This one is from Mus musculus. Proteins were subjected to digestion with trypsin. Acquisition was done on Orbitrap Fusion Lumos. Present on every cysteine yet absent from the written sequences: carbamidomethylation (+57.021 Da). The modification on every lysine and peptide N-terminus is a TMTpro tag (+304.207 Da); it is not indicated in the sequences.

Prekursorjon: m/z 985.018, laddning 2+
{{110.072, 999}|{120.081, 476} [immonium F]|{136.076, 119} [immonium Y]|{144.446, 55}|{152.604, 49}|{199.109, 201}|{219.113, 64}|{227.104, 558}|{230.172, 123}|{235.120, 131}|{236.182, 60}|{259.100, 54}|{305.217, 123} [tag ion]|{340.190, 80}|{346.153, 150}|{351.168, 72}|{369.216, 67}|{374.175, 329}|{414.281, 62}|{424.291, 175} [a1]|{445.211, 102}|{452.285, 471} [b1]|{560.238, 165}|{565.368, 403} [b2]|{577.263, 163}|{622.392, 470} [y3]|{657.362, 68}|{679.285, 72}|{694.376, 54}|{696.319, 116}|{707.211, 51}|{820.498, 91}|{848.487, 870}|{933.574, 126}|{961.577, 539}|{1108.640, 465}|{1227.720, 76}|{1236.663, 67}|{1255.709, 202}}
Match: FIEYMPFDGNK
How sure: 75%
Lower-ranked matches: none of these (25%)